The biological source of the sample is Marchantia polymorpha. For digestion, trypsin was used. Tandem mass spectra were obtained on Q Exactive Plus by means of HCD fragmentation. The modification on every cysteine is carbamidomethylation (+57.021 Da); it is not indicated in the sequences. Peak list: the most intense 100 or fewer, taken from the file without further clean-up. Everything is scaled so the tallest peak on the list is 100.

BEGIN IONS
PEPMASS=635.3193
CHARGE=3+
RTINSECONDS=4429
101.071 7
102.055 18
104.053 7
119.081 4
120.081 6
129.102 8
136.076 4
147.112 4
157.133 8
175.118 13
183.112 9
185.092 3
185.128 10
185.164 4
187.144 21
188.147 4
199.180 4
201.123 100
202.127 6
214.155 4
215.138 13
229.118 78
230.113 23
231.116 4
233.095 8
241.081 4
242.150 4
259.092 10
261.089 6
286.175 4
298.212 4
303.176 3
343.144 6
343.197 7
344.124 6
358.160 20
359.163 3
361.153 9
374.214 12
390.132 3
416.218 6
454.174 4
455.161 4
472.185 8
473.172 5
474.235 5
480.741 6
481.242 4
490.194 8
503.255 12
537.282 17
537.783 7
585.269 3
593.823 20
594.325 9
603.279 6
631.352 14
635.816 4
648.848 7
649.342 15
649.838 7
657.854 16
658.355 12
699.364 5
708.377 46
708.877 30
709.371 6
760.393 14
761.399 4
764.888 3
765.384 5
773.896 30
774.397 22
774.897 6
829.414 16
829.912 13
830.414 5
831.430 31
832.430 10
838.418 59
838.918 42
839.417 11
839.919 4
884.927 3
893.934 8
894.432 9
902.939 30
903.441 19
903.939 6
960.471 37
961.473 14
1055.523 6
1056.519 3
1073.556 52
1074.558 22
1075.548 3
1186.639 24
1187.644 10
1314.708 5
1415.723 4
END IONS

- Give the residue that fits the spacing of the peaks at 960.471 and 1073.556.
  Observed 113.085, residue mass 113.084, matched to leucine or isoleucine (L/I).

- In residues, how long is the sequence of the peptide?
  16 residues long.

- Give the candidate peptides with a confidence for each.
  VEEMTQILEAEKEAQR 0.99

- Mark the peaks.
  imm(Q) 101.07
imm(E) 102.06
imm(M) 104.05
y1 175.12
a2 201.12
a2 isotope 202.13
internal QI-CO 214.16
b2 229.12
internal TQ 230.11
internal TQ isotope 231.12
internal MT 233.10
internal EE-H2O 241.08
internal QI 242.15
internal EE 259.09
internal EM 261.09
y2 303.18
internal MTQ-H2O 343.14
internal TQI 343.20
b3 358.16
b3 isotope 359.16
internal MTQ 361.15
y3 374.21
internal EEM 390.13
y7++ 416.22
internal MTQI 474.24
y8++ 480.74
y8++ isotope 481.24
internal EMTQ 490.19
y4 503.26
y9++ 537.28
y9++ isotope 537.78
y10++ 593.82
y10++ isotope 594.33
y5 631.35
y11-H2O++ 648.85
y11-NH3++ 649.34
y11-NH3++ isotope 649.84
y11++ 657.85
y11++ isotope 658.36
y12-H2O++ 699.36
y12++ 708.38
y12++ isotope 708.88
y6 760.39
y6 isotope 761.40
y13-H2O++ 764.89
y13-NH3++ 765.38
y13++ 773.90
y13++ isotope 774.40
y13++ 2nd isotope 774.90
y14-H2O++ 829.41
y14-H2O++ isotope 829.91
y14-H2O++ 2nd isotope 830.41
y7 831.43
y7 isotope 832.43
y14++ 838.42
y14++ isotope 838.92
y14++ 2nd isotope 839.42
y14++ 3rd isotope 839.92
y15-H2O++ 893.93
y15-H2O++ isotope 894.43
y15++ 902.94
y15++ isotope 903.44
y15++ 2nd isotope 903.94
y8 960.47
y8 isotope 961.47
y9 1073.56
y9 isotope 1074.56
y10 1186.64
y10 isotope 1187.64
y11 1314.71

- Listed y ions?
  y1, y2, y3, y4, y5, y6, y7, y8, y9, y10, y11, y12, y13, y14 and y15.

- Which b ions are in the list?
  b2 and b3.

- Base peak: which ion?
  Ion a2 is the peak at m/z 201.123: the first 2 residues (VE), charge 1+, minus CO.